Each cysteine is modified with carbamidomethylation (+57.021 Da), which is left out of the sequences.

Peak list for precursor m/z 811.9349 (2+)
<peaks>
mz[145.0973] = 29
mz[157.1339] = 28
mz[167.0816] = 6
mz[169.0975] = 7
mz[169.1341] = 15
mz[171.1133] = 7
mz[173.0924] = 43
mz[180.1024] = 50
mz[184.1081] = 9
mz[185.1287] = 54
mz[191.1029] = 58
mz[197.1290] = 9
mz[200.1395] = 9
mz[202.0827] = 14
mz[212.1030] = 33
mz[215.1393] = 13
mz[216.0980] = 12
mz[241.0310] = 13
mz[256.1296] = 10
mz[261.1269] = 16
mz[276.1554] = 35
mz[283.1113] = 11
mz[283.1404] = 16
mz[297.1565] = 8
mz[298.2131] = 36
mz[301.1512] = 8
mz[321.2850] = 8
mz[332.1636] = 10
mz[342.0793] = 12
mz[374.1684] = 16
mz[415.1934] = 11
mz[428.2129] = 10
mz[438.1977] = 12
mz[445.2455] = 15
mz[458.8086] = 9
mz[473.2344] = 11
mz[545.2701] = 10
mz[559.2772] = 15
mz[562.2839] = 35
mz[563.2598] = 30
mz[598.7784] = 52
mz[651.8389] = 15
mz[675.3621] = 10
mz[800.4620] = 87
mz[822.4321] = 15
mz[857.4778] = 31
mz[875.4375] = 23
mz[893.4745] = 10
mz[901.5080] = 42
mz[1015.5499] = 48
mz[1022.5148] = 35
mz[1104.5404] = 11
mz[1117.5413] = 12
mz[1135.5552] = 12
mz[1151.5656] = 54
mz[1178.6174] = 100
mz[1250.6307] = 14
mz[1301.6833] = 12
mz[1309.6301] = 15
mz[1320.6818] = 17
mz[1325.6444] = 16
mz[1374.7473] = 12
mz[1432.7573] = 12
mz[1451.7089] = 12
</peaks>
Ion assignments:
y2: 191.1029
y8: 800.4620
y9: 901.5080
y10: 1015.5499
y11: 1178.6174
y12: 1325.6444
b2: 185.1287
b3: 298.2131
b4: 445.2455
b13: 1432.7573
y2-H2O: 173.0924
b12-H2O: 1301.6833
b12-NH3 2+: 651.8389
a2: 157.1339
int. ALM[Oxidation]: 332.1636
Peptide candidates: {"LALM[Oxidation]YNTPRAATITA": "99%"}
Formula: C71H119N19O22S
Precursor error: +3.4 ppm
Species: Mus musculus
Stretches of unproven order: L1-A2, P8-I13, T14-A15

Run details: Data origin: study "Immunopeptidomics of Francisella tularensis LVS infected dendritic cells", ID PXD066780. The samples were not digested with a protease. Instrument of acquisition: Q Exactive.